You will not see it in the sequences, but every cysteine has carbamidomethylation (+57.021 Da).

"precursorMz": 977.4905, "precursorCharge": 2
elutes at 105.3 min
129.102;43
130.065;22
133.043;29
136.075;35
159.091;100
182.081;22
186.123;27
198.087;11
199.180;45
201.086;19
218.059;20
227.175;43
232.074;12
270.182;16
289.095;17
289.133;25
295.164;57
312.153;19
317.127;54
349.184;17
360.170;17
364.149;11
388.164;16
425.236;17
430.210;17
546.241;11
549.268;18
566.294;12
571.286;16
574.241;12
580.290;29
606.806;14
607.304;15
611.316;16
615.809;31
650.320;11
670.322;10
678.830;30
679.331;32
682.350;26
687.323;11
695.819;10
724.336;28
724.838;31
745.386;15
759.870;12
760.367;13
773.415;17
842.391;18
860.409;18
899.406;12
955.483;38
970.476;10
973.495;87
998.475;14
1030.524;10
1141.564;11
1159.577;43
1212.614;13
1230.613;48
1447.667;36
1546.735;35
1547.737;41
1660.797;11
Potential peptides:
  EAYGKPVDIWACGVILY | very strong, 99%
Modifications: only the fixed ones; Chemical formula: C92H136N20O25S; Calculated mass: 1952.9706 Da; Matched intensity: 76%; Bond coverage: 13 of 16; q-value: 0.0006; Species: Homo sapiens; Neutral mass: 1952.966 Da; Cleavage: one end was not made by the enzyme
Peak labels:
133.043 → imm. C(cam)
136.075 → imm. Y
159.091 → imm. W
182.081 → y1
186.123 → internal GK
199.180 → internal IL-CO
201.086 → b2
218.059 → internal CG
227.175 → internal IL
232.074 → internal AC
270.182 → internal GVI
289.095 → internal ACG
295.164 → y2
312.153 → internal PVD
317.127 → internal CGV
349.184 → internal YGK
364.149 → b3
388.164 → internal ACGV
425.236 → internal PVDI
430.210 → internal CGVI
549.268 → b5
571.286 → b10-H2O++
580.290 → b10++
606.806 → b11-H2O++
607.304 → b11-H2O++ M+1
611.316 → internal PVDIW
615.809 → b11++
682.350 → internal PVDIWA
695.819 → b12++
724.336 → b13++
724.838 → b13++ M+1
745.386 → b7
860.409 → b8
955.483 → b9-H2O
973.495 → b9
1141.564 → b10-H2O
1159.577 → b10
1230.613 → b11
1447.667 → b13
1546.735 → b14
1547.737 → b14 M+1

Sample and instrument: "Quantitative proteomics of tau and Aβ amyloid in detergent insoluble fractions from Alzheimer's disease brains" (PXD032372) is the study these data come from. Biological source: Homo sapiens. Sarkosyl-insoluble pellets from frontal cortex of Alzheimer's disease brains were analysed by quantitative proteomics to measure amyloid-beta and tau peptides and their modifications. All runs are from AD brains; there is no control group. Experimental condition: material: frontal cortex; clinical group: Alzheimer's disease. The protease here was trypsin. Spectra from Orbitrap Eclipse, fragmentation method HCD.